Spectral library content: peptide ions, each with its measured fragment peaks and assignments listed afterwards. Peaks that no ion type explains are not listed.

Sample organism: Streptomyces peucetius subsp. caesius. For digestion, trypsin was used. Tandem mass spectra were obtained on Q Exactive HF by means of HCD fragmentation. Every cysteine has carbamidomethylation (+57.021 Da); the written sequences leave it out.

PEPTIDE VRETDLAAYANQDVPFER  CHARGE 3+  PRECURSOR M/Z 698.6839
<pre>
#1 175.119 (908) <y1>
#2 274.645 (141) <y4 2+>
#3 393.211 (143) <b7 2+>
#4 531.256 (168) <y4-NH3>
#5 548.284 (999) <y4>
#6 601.293 (249) <b5>
#7 647.353 (481) <y5>
#8 714.378 (168) <b6>
#9 762.375 (370) <y6>
#10 785.411 (521) <b7>
#11 856.453 (963) <b8>
#12 890.437 (162) <y7>
#13 987.445 (120) <y8-NH3>
#14 1004.474 (243) <y8>
#15 1019.505 (259) <b9>
#16 1075.510 (144) <y9>
#17 1090.550 (184) <b10>
</pre>
Confidence: very high, 99%

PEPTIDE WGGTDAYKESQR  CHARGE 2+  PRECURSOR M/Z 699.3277
<pre>
#1 136.076 (150) <Imm-Y>
#2 158.093 (57) <y1-NH3>
#3 159.092 (999) <Imm-W>
#4 175.119 (240) <y1>
#5 244.108 (140) <b2>
#6 301.129 (101) <b3>
#7 331.125 (84) <int GGTD>
#8 384.163 (118) <b4-H2O>
#9 390.209 (422) <y3>
#10 441.228 (107) <y7 2+>
#11 519.252 (586) <y4>
#12 549.260 (153) <y9 2+>
#13 577.777 (300) <y10 2+>
#14 597.284 (92) <y11-H2O 2+>
#15 606.289 (522) <y11 2+>
#16 647.349 (700) <y5>
#17 690.317 (193) <prec-H2O 2+>
#18 690.810 (449) <prec-NH3 2+>
#19 810.412 (619) <y6>
#20 881.450 (604) <y7>
#21 996.476 (433) <y8>
#22 1097.515 (91) <y9>
#23 1154.542 (208) <y10>
#24 1194.532 (103) <y11-NH3>
#25 1211.565 (474) <y11>
</pre>
Confidence: very high, 99%

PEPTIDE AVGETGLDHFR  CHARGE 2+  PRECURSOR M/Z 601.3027
<pre>
#1 84.045 (73) <Imm-E-H2O>
#2 86.097 (338) <Imm-L/I>
#3 102.056 (83) <Imm-E>
#4 110.072 (298) <Imm-H>
#5 120.081 (80) <Imm-F>
#6 129.103 (368) <int VG-CO>
#7 143.118 (999) <a2>
#8 157.097 (68) <int VG>
#9 158.093 (69) <y1-NH3>
#10 159.077 (107) <int TG>
#11 171.113 (378) <b2>
#12 175.119 (450) <y1>
#13 187.071 (162) <int GE>
#14 228.135 (125) <b3>
#15 288.118 (79) <int GET>
#16 322.187 (88) <y2>
#17 329.181 (69) <a4>
#18 357.176 (90) <b4>
#19 372.692 (76) <y6 2+>
#20 423.218 (154) <y7 2+>
#21 459.247 (382) <y3>
#22 516.246 (81) <y9 2+>
#23 574.276 (145) <y4>
#24 687.356 (75) <y5>
#25 744.379 (256) <y6>
#26 845.427 (343) <y7>
#27 1031.494 (394) <y9>
</pre>
Confidence: very high, 99%

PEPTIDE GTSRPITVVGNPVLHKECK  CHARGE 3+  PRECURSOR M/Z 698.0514
<pre>
#1 147.113 (121) <y1>
#2 169.134 (380) <int PV-CO>
#3 187.144 (311) <int IT-CO>
#4 197.128 (372) <int PV>
#5 201.124 (89) <int TV>
#6 212.104 (142) <int NP>
#7 215.140 (99) <int IT>
#8 251.150 (195) <int LH>
#9 266.162 (232) <int HK>
#10 271.140 (103) <int VGN>
#11 307.145 (272) <y2>
#12 310.214 (94) <int PVL>
#13 357.201 (116) <b7 2+>
#14 397.731 (116) <b8-H2O 2+>
#15 402.210 (204) <b4>
#16 406.736 (165) <b8 2+>
#17 418.176 (183) <y3-H2O>
#18 436.186 (273) <y3>
#19 505.776 (421) <y8 2+>
#20 508.289 (93) <int LHKE>
#21 564.284 (324) <y4>
#22 590.326 (84) <b12 2+>
#23 591.312 (100) <y10 2+>
#24 612.347 (110) <b6>
#25 683.323 (87) <y5-H2O>
#26 695.382 (195) <b7-H2O>
#27 701.340 (582) <y5>
#28 713.391 (486) <b7>
#29 784.463 (290) <a8>
#30 812.462 (999) <b8>
#31 814.424 (633) <y6>
#32 911.538 (254) <b9>
#33 913.499 (149) <y7>
#34 968.555 (483) <b10>
#35 1010.552 (524) <y8>
#36 1082.597 (951) <b11>
#37 1181.605 (198) <y10>
#38 1280.687 (86) <y11>
#39 1391.800 (91) <b14>
</pre>
Confidence: very high, 99%

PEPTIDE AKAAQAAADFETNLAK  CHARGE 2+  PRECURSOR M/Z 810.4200
<pre>
#1 120.081 (122) <Imm-F>
#2 129.102 (999) <y1-H2O>
#3 147.113 (233) <y1>
#4 200.139 (360) <b2>
#5 218.150 (223) <y2>
#6 253.167 (161) <b3-H2O>
#7 271.142 (157) <int AAQ>
#8 271.177 (285) <b3>
#9 299.172 (289) <int NLA>
#10 342.216 (126) <b4>
#11 822.438 (164) <y7>
#12 937.459 (121) <y8>
#13 1008.499 (191) <y9>
#14 1079.536 (301) <y10>
#15 1150.584 (292) <y11>
#16 1261.611 (126) <y12-NH3>
#17 1349.666 (182) <y13>
#18 1420.711 (124) <y14>
</pre>
Confidence: high, 90%